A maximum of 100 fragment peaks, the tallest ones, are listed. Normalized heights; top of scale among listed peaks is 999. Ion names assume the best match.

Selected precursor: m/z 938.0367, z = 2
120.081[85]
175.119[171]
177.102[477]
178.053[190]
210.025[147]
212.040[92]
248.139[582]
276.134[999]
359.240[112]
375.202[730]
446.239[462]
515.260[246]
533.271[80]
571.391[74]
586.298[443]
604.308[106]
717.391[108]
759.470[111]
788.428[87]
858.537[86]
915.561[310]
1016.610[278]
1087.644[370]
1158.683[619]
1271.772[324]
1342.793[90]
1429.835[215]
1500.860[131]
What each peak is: y1+ +R 175.119, y3+ +LA 359.240, y5+ +LV 571.391, y7+ +TS 759.470, y8+ +V 858.537, y9+ +G 915.561, y10+ +T 1016.610, y11+ +A 1087.644, y12+ +A 1158.683, y13+ +I 1271.772, y14+ +A 1342.793, y15+ +S 1429.835, y16+ +A 1500.860, b2+ +[Carbamidomethyl]-FA 276.134, b3+ +V 375.202, b4+ +A 446.239, b5+ +S 533.271, b6+ +A 604.308, b7+ +I 717.391, b8+ +A 788.428, b5-H2O+ 515.260, b6-H2O+ 586.298, a1+ 177.102, a2+ 248.139, Imm-F 120.081
Peptide candidates:
  [Carbamidomethyl]-FAVASAIAATGVTSLVLAR: 0.75
  something else: 0.25
Neutral mass: 1874.059 Da

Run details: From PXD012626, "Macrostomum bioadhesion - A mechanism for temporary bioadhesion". Sample: Macrostomum lignano. Sample conditions: strain: DV1; material: adhesive footprints. Protein digestion was performed with trypsin. Measured on Q Exactive (HCD).